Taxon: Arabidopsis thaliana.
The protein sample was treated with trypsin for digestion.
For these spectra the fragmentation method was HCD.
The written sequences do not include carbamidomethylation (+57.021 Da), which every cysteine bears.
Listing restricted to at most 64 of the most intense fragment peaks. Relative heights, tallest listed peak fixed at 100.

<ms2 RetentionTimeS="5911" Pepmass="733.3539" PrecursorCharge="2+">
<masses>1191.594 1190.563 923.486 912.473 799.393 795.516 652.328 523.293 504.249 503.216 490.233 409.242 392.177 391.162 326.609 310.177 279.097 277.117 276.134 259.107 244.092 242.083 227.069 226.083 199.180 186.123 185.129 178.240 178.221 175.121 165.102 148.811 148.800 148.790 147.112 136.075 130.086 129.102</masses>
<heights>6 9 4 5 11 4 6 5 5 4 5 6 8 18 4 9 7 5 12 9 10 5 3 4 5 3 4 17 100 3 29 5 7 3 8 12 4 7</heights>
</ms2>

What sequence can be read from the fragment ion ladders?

A precursor at m/z 733.3539 with charge 2+ means a neutral mass of 1464.693 Da.

y series, reading in from the C-terminus, initial value water plus a proton (19.018):
y1 147.112: +128.094 = K
y2 310.177: +163.065 = Y
y3 409.242: +99.065 = V
y4 523.293: +114.051 = N
y5 652.328: +129.035 = E
y6 799.393: +147.065 = F
y7 912.473: +113.080 = L/I
y9 1190.563: +278.090 = a gap consistent with D + Y, or F + M, or M + M(+15.99)
From the last y ion to the whole peptide (MH+): 275.14 = a gap consistent with F + Q, or K + M(+15.99)

b-ion series, N-terminus onward, starting at 1.007 (a proton):
b2 276.134: +275.127 = a gap consistent with F + Q, or K + M(+15.99)
b3 391.162: +115.028 = D

Between the cleavages of b 391.162 and y 912.473, by the precursor mass: 163.07 = Y

What the steps support is {275.127}DYLFENVYK; they leave the rest open. I and L are not distinguished.

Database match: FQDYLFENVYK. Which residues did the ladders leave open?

275.127: FQ, 275.127 by calculation
Calculated mass 1464.693 Da; observed 1464.693 Da.

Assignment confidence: secure
Fragment ions:
147.11	y1 +K
310.18	y2 +Y
409.24	y3 +V
523.29	y4 +N
652.33	y5 +E
799.39	y6 +F
912.47	y7 +L
1190.56	y9 +DY
276.13	b2 +FQ
391.16	b3 +D
129.10	y1-H2O
130.09	y1-NH3
259.11	b2-NH3
392.18	internal-DYL
136.08	imm. Y